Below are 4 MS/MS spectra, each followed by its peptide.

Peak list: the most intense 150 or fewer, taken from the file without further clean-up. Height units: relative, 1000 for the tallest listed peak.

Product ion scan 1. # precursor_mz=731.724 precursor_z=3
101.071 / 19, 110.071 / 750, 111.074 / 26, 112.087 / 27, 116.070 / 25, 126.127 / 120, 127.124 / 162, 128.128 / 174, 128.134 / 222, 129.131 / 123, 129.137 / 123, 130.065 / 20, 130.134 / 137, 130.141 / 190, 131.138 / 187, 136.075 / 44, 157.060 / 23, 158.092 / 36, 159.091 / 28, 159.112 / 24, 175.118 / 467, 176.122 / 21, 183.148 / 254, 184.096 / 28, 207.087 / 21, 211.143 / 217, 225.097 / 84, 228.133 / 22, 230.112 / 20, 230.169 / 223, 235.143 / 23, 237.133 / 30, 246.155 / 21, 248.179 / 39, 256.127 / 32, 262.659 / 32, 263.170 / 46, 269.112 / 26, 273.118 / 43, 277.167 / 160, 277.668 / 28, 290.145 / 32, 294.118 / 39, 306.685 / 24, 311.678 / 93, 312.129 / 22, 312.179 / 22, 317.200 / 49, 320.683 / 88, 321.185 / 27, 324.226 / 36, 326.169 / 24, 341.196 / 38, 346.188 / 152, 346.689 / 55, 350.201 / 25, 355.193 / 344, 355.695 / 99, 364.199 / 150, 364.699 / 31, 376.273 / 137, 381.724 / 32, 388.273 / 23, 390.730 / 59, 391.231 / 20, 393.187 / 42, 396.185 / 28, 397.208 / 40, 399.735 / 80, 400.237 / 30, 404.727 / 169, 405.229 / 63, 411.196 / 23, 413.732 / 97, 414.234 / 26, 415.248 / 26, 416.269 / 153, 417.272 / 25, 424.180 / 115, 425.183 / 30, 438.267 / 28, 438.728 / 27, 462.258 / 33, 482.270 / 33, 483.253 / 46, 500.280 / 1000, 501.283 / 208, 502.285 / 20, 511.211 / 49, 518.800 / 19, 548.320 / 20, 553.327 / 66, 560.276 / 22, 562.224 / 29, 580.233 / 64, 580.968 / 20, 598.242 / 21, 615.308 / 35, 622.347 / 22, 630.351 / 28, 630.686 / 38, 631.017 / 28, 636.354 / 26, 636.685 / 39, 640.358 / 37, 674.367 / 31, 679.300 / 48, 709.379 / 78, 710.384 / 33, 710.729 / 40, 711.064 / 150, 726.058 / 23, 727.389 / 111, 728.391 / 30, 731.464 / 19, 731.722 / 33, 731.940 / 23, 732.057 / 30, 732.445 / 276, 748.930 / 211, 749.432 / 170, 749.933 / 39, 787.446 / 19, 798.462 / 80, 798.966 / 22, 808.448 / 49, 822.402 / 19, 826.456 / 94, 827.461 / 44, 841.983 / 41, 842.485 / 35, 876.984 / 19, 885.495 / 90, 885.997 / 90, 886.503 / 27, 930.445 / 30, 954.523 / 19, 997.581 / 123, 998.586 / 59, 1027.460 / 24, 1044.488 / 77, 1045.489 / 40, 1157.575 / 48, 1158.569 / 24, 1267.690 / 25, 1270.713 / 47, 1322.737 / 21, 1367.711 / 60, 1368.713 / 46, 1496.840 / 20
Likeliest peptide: [TMT6plex]-SVHSSVPLLNSK[Succinyl]DPIDR (90%)
Assigned peaks: 500.280 [y4]; 110.071 [immonium H]; 175.118 [y1]; 355.193 [b5-H2O++]; 183.148 [int(PL-CO)]; 230.169 [whole tag]; 128.134 [reporter ion]; 211.143 [int(PL)]; 501.283 [y4 isotope]; 130.141 [reporter ion]; 131.138 [reporter ion]; 128.128 [reporter ion]; 404.727 [b6-H2O++]; 127.124 [reporter ion]; 277.167 [b3++]; 416.269 [b2]; 364.199 [b5++]; 130.134 [reporter ion]; 129.137 [reporter ion]; 129.131 [reporter ion]; 126.127 [reporter ion]; 727.389 [b5]; 355.695 [b5-H2O++ isotope]; 413.732 [b6++]; 826.456 [b6]; 311.678 [b4-H2O++]; 320.683 [b4++]; 225.097 [int(HS)]; 798.462 [a6]; 709.379 [b5-H2O]; 1044.488 [y8]; 553.327 [b3]; 405.229 [b6-H2O++ isotope]; 1367.711 [y11]; 317.200 [b1]; 808.448 [b6-H2O]; 1157.575 [y9]; 483.253 [y4-NH3]; 1368.713 [y11 isotope]; 827.461 [b6 isotope]; 273.118 [y2-NH3]; 1045.489 [y8 isotope]; 294.118 [int(HSS-H2O)]; 640.358 [b4]; 158.092 [y1-NH3]; 324.226 [int(PLL)]; 615.308 [y5]; 731.722 [precursor+++]; 710.384 [b5-H2O isotope]; 482.270 [y4-H2O]; 462.258 [b7++]; 290.145 [y2]; 364.699 [b5++ isotope]; 237.133 [int(VH)]; 732.057 [precursor+++ isotope]; 728.391 [b5 isotope]; 930.445 [y7]; 277.668 [b3++ isotope]; 438.267 [int(PLLN)]; 112.087 [immonium R-NH3]; 321.185 [b4++ isotope]; 414.234 [b6++ isotope]; 111.074 [immonium H isotope]; 417.272 [b2 isotope]; 1027.460 [y8-NH3]; 326.169 [int(DPI)]; 1158.569 [y9 isotope]; 388.273 [a2]; 411.196 [int(VHSS)]; 312.179 [b4-H2O++ isotope]; 312.129 [int(HSS)]; 622.347 [b4-H2O]; 228.133 [int(LN)]; 207.087 [int(HS-H2O)]; 176.122 [y1 isotope]; 502.285 [y4 2nd isotope]; 518.800 [b8++]

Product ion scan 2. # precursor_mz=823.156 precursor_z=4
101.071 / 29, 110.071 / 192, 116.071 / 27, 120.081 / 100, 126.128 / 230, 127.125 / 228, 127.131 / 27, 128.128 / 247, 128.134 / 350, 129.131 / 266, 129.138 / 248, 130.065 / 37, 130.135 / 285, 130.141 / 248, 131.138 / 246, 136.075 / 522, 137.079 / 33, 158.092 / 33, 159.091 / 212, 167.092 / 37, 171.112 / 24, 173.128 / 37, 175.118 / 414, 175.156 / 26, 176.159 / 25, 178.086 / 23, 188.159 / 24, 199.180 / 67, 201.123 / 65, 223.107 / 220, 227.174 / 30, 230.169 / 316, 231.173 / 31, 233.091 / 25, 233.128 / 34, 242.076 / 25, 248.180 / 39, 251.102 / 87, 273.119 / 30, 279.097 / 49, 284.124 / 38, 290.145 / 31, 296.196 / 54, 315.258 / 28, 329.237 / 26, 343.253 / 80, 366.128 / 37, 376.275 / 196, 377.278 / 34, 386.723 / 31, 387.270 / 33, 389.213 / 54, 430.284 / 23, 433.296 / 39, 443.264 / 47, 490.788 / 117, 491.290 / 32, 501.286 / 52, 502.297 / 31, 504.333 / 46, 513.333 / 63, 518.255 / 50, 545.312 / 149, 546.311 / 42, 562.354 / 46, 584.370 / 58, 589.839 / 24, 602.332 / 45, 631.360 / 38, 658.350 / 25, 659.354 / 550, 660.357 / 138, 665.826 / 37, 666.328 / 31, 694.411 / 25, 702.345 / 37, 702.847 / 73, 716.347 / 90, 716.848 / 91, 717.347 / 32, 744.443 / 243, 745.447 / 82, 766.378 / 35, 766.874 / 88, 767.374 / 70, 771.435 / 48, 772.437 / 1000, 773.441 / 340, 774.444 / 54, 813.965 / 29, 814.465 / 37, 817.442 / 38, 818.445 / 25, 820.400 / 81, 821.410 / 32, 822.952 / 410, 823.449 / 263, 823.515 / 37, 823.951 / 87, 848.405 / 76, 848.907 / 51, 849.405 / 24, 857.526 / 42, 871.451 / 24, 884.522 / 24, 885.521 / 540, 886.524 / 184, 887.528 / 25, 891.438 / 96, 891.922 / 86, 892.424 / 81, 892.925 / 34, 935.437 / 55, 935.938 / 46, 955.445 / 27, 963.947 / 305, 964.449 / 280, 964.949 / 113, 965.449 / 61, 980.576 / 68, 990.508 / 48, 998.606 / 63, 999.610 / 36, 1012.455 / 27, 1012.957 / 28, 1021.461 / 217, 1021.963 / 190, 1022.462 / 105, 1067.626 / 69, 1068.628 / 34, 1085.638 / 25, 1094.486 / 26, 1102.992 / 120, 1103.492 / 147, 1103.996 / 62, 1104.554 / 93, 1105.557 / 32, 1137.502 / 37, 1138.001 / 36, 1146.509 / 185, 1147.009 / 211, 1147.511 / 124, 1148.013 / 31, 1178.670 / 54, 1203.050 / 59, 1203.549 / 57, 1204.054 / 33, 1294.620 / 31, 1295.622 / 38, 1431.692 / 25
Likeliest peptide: [TMT6plex]-LSDGGLLLSYDGSSYTTYM[Dioxidation]K[TMT6plex]EEVDR (90%)
Assigned peaks: 772.437 [b6]; 659.354 [b5]; 885.521 [b7]; 136.075 [immonium Y]; 175.118 [y1]; 128.134 [reporter ion]; 773.441 [b6 isotope]; 230.169 [whole tag]; 963.947 [y14++]; 130.135 [reporter ion]; 964.449 [y14++ isotope]; 129.131 [reporter ion]; 129.138 [reporter ion]; 130.141 [reporter ion]; 128.128 [reporter ion]; 131.138 [reporter ion]; 744.443 [a6]; 126.128 [reporter ion]; 127.125 [reporter ion]; 223.107 [int(SY-CO)]; 1021.461 [y15++]; 1147.009 [y17++ isotope]; 1021.963 [y15++ isotope]; 1146.509 [y17++]; 886.524 [b7 isotope]; 545.312 [b3]; 1103.492 [y16++ isotope]; 660.357 [b5 isotope]; 1147.511 [y17++ 2nd isotope]; 1102.992 [y16++]; 964.949 [y14++ 2nd isotope]; 1022.462 [y15++ 2nd isotope]; 716.848 [y9++ isotope]; 716.347 [y9++]; 766.874 [y10++]; 251.102 [int(SY)]; 891.922 [y12++]; 745.447 [a6 isotope]; 892.424 [y12++ isotope]; 343.253 [b1]; 848.405 [y11++]; 767.374 [y10++ isotope]; 1067.626 [b9-H2O]; 199.180 [int(LL-CO)]; 201.123 [int(LS)]; 998.606 [b8]; 1103.996 [y16++ 2nd isotope]; 965.449 [y14++ 3rd isotope]; 1203.050 [y18++]; 1203.549 [y18++ isotope]; 935.437 [y13++]; 389.213 [y3]; 774.444 [b6 2nd isotope]; 848.907 [y11++ isotope]; 518.255 [y4]; 279.097 [int(YD)]; 935.938 [y13++ isotope]; 602.332 [b4]; 546.311 [b3 isotope]; 857.526 [a7]; 631.360 [a5]; 1137.502 [y17-H2O++]; 665.826 [y8++]; 366.128 [int(SYD)]; 173.128 [int(LS-CO)]; 999.610 [b8 isotope]; 1138.001 [y17-H2O++ isotope]; 892.925 [y12++ 2nd isotope]; 1068.628 [b9-H2O isotope]; 1204.054 [y18++ 2nd isotope]; 137.079 [immonium Y isotope]; 158.092 [y1-NH3]; 717.347 [y9++ 2nd isotope]; 290.145 [y2]; 1148.013 [y17++ 3rd isotope]; 231.173 [whole tag isotope]; 666.328 [y8++ isotope]; 227.174 [int(LL)]; 273.119 [y2-NH3]; 1012.957 [y15-H2O++ isotope]; 315.258 [a1]; 127.131 [reporter ion]; 1012.455 [y15-H2O++]; 1094.486 [y16-NH3++]; 1431.692 [y9]; 887.528 [b7 2nd isotope]; 1085.638 [b9]; 233.091 [int(SY-H2O)]; 849.405 [y11++ 2nd isotope]; 171.112 [int(GL)]; 430.284 [b2]

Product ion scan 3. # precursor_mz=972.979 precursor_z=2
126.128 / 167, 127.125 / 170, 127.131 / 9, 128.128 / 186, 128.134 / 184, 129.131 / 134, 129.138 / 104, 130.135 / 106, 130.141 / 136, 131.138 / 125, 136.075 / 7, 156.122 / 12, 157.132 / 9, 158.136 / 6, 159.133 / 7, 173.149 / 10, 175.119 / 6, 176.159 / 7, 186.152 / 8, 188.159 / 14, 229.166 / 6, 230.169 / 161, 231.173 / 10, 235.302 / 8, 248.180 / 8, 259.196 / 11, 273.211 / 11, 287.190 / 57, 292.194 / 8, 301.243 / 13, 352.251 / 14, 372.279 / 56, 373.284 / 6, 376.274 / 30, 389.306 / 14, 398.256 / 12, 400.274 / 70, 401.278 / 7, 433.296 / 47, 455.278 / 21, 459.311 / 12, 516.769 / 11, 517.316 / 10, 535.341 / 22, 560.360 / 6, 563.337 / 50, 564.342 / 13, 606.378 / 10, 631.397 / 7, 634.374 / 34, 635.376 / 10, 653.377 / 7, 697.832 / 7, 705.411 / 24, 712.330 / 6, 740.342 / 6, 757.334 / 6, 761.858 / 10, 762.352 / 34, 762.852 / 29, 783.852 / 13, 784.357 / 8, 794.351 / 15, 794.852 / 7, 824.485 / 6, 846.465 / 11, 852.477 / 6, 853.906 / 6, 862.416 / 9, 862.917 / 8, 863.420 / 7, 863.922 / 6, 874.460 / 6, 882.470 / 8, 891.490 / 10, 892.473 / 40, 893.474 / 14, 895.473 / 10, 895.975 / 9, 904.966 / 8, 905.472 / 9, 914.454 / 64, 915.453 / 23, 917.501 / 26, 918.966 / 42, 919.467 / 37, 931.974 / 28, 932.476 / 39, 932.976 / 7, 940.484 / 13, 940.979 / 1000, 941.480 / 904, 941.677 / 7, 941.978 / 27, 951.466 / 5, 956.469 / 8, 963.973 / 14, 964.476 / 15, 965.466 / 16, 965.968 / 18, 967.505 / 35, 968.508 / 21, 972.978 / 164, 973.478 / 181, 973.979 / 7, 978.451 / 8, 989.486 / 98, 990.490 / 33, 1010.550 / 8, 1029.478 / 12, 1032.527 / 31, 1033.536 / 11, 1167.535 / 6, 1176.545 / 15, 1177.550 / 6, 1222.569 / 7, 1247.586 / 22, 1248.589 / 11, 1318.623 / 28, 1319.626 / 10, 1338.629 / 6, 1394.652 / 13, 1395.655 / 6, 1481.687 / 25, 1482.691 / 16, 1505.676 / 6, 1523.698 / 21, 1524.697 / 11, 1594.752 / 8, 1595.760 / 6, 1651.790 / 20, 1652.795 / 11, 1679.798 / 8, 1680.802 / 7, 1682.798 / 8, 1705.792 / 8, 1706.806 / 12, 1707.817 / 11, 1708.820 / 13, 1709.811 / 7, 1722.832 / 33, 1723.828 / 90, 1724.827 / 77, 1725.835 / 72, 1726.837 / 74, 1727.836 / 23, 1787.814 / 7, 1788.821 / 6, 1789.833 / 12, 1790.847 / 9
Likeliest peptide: [TMT6plex]-GLYAAFDC[Carbamidomethyl]TATM[Oxidation]K[TMT6plex] and a sodium ion in place of a proton (+21.982 Da), position not fixed by the fragments (90%)
Assigned peaks: 940.979 [precursor-CH4SO++]; 941.480 [precursor-CH4SO++ isotope]; 128.128 [reporter ion]; 128.134 [reporter ion]; 973.478 [precursor++ isotope]; 127.125 [reporter ion]; 126.128 [reporter ion]; 972.978 [precursor++]; 230.169 [whole tag]; 130.141 [reporter ion]; 129.131 [reporter ion]; 131.138 [reporter ion]; 130.135 [reporter ion]; 129.138 [reporter ion]; 989.486 [b7]; 400.274 [b2]; 287.190 [b1]; 372.279 [a2]; 563.337 [b3]; 892.473 [y6-CH4SO]; 634.374 [b4]; 990.490 [b7 isotope]; 376.274 [y1]; 1318.623 [y10-CH4SO]; 941.978 [precursor-CH4SO++ 2nd isotope]; 1481.687 [y11-CH4SO]; 705.411 [b5]; 1247.586 [y9-CH4SO]; 535.341 [a3]; 1482.691 [y11-CH4SO isotope]; 964.476 [precursor-H2O++ isotope]; 1176.545 [y8-CH4SO]; 893.474 [y6-CH4SO isotope]; 963.973 [precursor-H2O++]; 564.342 [b3 isotope]; 459.311 [y2-CH4SO]; 1029.478 [y7-CH4SO]; 259.196 [a1]; 1248.589 [y9-CH4SO isotope]; 1319.626 [y10-CH4SO isotope]; 231.173 [whole tag isotope]; 606.378 [a4]; 635.376 [b4 isotope]; 127.131 [reporter ion]; 956.469 [y6]; 973.979 [precursor++ 2nd isotope]; 401.278 [b2 isotope]; 631.397 [y4-CH4SO]; 136.075 [immonium Y]; 852.477 [b6]; 560.360 [y3-CH4SO]; 1177.550 [y8-CH4SO isotope]; 824.485 [a6]; 373.284 [a2 isotope]; 1505.676 [b12-CH4SO]

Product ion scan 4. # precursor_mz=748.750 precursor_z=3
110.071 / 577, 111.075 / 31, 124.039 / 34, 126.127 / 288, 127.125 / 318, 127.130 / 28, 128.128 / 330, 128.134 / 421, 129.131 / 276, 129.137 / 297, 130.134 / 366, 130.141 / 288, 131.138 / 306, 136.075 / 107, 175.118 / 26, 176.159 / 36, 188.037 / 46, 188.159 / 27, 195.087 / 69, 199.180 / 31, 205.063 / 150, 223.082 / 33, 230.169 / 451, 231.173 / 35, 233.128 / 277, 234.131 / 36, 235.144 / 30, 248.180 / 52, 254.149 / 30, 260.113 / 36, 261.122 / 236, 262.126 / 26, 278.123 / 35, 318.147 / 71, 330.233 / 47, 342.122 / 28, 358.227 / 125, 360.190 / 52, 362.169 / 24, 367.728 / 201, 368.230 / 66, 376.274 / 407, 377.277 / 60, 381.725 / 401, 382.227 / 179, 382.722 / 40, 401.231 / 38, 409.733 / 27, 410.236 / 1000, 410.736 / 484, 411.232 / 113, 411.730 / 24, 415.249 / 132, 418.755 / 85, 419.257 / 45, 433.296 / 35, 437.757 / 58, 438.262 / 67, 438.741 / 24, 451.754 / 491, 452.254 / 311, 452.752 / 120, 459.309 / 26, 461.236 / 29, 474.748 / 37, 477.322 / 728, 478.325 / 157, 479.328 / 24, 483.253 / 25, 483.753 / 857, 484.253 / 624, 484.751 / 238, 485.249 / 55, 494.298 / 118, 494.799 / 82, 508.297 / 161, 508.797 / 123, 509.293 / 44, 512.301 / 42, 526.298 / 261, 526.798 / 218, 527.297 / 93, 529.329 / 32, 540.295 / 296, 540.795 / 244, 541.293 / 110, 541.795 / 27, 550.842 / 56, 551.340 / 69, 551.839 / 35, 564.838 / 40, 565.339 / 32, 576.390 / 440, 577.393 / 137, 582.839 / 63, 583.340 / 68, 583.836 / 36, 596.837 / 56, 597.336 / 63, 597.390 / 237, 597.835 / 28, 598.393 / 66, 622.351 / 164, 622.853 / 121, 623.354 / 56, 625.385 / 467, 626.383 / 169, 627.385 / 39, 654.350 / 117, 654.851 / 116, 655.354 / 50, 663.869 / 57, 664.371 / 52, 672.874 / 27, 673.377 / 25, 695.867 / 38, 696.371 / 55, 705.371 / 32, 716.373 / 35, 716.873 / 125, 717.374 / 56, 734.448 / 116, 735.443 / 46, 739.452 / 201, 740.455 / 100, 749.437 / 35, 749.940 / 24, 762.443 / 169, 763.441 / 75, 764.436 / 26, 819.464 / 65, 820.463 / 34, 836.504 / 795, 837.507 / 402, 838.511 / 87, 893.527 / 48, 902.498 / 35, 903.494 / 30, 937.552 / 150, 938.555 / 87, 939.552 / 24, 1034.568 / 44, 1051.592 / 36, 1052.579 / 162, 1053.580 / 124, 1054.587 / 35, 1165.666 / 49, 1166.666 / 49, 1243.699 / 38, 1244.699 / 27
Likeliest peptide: [TMT6plex]-QGPLHGM[Oxidation]LIN[Deamidated]TPYVTK[TMT6plex] (99%)
Assigned peaks: 410.236 [b6++]; 483.753 [b7++]; 836.504 [y5]; 477.322 [y2]; 484.253 [b7++ isotope]; 110.071 [immonium H]; 410.736 [b6++ isotope]; 625.385 [b4]; 230.169 [whole tag]; 576.390 [y3]; 128.134 [reporter ion]; 376.274 [y1]; 837.507 [y5 isotope]; 381.725 [b5++]; 130.134 [reporter ion]; 128.128 [reporter ion]; 127.125 [reporter ion]; 131.138 [reporter ion]; 129.137 [reporter ion]; 540.295 [b8++]; 130.141 [reporter ion]; 126.127 [reporter ion]; 233.128 [int(PY-CO)]; 129.131 [reporter ion]; 540.795 [b8++ isotope]; 484.751 [b7++ 2nd isotope]; 597.390 [a4]; 261.122 [int(PY)]; 739.452 [y4]; 382.227 [b5++ isotope]; 762.443 [b5]; 626.383 [b4 isotope]; 1052.579 [y7]; 478.325 [y2 isotope]; 205.063 [int(GM[Oxidation])]; 937.552 [y6]; 577.393 [y3 isotope]; 415.249 [b2]; 358.227 [b1]; 1053.580 [y7 isotope]; 654.350 [b10++]; 654.851 [b10++ isotope]; 734.448 [a5]; 541.293 [b8++ 2nd isotope]; 136.075 [immonium Y]; 740.455 [y4 isotope]; 938.555 [y6 isotope]; 838.511 [y5 2nd isotope]; 418.755 [y5++]; 763.441 [b5 isotope]; 318.147 [int(GM[Oxidation]L)]; 195.087 [int(HG)]; 583.340 [y8++]; 598.393 [a4 isotope]; 819.464 [b6]; 597.336 [b9++ isotope]; 377.277 [y1 isotope]; 596.837 [b9++]; 485.249 [b7++ 3rd isotope]; 696.371 [b11-H2O++ isotope]; 360.190 [int(PYV)]; 655.354 [b10++ 2nd isotope]; 1165.666 [y8]; 1166.666 [y8 isotope]; 330.233 [a1]; 419.257 [y5++ isotope]; 1034.568 [y7-H2O]; 512.301 [b3]; 627.385 [b4 2nd isotope]; 695.867 [b11-H2O++]; 1243.699 [b10-CH4SO]; 401.231 [b6-H2O++]; 474.748 [b7-H2O++]; 234.131 [int(PY-CO) isotope]; 583.836 [y8++ isotope]; 1054.587 [y7 2nd isotope]; 231.173 [whole tag isotope]; 902.498 [b7-CH4SO]; 820.463 [b6 isotope]; 111.075 [immonium H isotope]; 903.494 [b7-CH4SO isotope]; 461.236 [int(TPYV)]; 597.835 [b9++ 2nd isotope]; 342.122 [int(HGM[Oxidation])]; 127.130 [reporter ion]; 541.795 [b8++ 3rd isotope]; 1244.699 [b10-CH4SO isotope]; 262.126 [int(PY) isotope]; 459.309 [y2-H2O]; 362.169 [int(TPY)]; 939.552 [y6 2nd isotope]; 479.328 [y2 2nd isotope]

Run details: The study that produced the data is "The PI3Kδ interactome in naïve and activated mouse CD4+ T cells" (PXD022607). The sample under study is from Mus musculus. Digestion: trypsin. Fragment spectra were generated by HCD and measured on Q Exactive Plus.